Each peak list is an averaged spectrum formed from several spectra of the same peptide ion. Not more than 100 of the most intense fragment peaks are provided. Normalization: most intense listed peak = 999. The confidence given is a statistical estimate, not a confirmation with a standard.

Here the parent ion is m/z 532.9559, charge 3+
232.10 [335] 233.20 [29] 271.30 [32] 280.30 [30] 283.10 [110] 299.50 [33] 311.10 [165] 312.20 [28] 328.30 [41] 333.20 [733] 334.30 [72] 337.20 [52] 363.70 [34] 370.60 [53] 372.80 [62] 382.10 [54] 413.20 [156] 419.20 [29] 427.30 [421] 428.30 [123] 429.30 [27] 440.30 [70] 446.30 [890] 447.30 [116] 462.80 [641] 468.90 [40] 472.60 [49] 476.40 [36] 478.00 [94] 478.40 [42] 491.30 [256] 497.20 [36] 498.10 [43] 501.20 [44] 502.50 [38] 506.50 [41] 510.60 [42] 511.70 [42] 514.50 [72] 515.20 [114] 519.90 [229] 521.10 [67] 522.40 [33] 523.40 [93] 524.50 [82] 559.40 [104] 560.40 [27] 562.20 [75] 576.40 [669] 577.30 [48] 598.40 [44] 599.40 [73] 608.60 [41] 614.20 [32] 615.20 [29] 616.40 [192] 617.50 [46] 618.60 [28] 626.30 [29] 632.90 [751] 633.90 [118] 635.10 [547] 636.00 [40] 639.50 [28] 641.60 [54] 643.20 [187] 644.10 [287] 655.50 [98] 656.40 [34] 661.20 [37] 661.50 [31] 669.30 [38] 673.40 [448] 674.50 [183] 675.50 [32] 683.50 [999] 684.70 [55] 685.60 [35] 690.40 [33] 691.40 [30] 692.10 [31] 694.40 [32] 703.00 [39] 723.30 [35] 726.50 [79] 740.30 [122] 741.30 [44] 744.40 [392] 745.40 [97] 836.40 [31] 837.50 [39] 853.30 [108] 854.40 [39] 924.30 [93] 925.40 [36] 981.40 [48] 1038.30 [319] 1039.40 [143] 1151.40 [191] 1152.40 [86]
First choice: FYAFNPLAGGLLTGR - high, 99%
Modified residues: none
Elemental formula: C76H113N19O19
Calculated mass: 1595.8460 Da
Explained intensity: 68%
Backbone bonds with an ion: 11 of 14
Source protein: Aldo-keto reductase family 7 member A3 (Akr7a3, P38918)
Species: Rattus norvegicus
Ion assignments: 683.50 = b13++, 446.30 = y4, 632.90 = b12++, 333.20 = y3, 576.40 = b11++, 462.80 = b8++, 673.40 = y7, 427.30 = b7++, 744.40 = y8, 232.10 = y2, 644.10 = y13++, 491.30 = b9++, 519.90 = b10++, 616.40 = y6, 643.20 = b5, 674.50 = y7 13C, 311.10 = b2, 740.30 = b6, 447.30 = y4 13C, 283.10 = a2, 853.30 = b7, 559.40 = y5, 745.40 = y8 13C, 478.00 = y10++, 924.30 = b8, 372.80 = y8++, 382.10 = b3, 337.20 = y7++, 981.40 = b9, 617.50 = y6 13C, 741.30 = b6 13C, 854.40 = b7 13C, 925.40 = b8 13C, 723.30 = b6-NH3, 560.40 = y5 13C

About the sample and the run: Derived from Rattus norvegicus. Fragmentation = CID. Fragment m/z values are accurate only to about 0.5.